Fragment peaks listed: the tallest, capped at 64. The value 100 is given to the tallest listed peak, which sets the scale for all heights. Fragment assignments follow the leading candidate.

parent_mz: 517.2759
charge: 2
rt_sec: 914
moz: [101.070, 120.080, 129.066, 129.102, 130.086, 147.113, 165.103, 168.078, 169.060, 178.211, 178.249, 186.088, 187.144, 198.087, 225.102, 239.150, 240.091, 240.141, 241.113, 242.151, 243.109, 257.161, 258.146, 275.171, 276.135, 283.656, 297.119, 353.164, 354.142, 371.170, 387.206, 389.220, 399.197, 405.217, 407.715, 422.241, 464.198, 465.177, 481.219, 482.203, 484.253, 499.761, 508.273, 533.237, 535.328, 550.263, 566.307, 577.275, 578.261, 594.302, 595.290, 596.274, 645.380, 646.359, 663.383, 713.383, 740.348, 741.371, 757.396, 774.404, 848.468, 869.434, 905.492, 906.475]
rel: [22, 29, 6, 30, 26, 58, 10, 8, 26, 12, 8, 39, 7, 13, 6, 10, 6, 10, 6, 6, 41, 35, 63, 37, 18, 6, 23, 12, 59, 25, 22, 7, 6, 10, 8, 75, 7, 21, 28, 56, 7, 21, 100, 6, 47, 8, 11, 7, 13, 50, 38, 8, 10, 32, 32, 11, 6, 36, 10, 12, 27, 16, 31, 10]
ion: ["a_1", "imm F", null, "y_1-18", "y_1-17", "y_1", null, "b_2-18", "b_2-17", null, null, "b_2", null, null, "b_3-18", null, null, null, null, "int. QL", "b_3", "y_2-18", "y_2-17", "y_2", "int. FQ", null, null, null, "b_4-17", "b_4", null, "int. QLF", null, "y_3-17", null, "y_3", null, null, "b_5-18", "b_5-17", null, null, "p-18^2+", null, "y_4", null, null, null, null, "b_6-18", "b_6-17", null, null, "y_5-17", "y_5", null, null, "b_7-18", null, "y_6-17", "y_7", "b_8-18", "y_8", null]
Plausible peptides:
1. QGGQQLFQK (99%)
Elemental formula: C45H72N14O14 | Monoisotopic mass: 1032.5352 Da | Precursor error: +1.9 ppm | Explained intensity: 78% | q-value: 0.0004 | Residues whose order the peaks leave open: none

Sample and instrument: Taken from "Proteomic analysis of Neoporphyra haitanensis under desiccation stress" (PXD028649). The biological source of the sample is Pyropia haitanensis. Sample conditions: material: thalli; treatment: desiccation to 5% relative water content. Protease for the digest: trypsin. Acquired on Orbitrap Fusion Lumos with HCD.